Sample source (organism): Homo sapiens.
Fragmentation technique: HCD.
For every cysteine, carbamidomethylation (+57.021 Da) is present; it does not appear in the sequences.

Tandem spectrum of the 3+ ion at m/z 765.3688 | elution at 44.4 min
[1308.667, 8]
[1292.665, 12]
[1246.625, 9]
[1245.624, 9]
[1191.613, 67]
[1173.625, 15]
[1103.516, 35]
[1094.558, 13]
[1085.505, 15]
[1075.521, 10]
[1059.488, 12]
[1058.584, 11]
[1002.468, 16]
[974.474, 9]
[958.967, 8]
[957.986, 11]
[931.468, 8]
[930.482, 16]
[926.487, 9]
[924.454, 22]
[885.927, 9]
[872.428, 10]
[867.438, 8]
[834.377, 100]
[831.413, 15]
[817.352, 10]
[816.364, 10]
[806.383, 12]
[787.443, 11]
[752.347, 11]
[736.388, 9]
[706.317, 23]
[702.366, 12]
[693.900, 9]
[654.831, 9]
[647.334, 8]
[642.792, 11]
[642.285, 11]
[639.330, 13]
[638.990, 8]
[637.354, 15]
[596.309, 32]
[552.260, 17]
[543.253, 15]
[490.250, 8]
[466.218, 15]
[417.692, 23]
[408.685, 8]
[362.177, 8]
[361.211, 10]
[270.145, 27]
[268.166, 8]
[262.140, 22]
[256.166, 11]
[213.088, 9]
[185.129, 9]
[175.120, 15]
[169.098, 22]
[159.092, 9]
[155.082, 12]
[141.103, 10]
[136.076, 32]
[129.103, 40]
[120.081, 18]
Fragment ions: 120.081: immonium F; 136.076: immonium Y; 141.103: PA-28 internal; 155.082: PG internal; 169.098: PA internal; 262.140: y2; 268.166: PGL internal; 270.145: PAT internal; 361.211: y3; 408.685: b6-18^2; 417.692: b6^2; 466.218: b7^2; 490.250: y4; 543.253: b4; 552.260: b9^2; 596.309: y11^2; 706.317: b5; 736.388: y6; 806.383: a6; 816.364: b6-18; 817.352: b6-17; 834.377: b6; 867.438: y7; 924.454: y8; 974.474: a8; 1002.468: b8; 1075.521: a9; 1085.505: b9-18; 1094.558: y10; 1103.516: b9; 1191.613: y11; 1292.665: y12
First choice: QREEYQPATPGLGMFVEVKD, 0.90
Modified residues: none | Molecular formula: C101H156N26O33S | Share of listed intensity explained: 64% | Observed mass: 2293.085 Da | Order not fixed by the main ion series: Q1-E4, G11-L12, F15-V16, K19-D20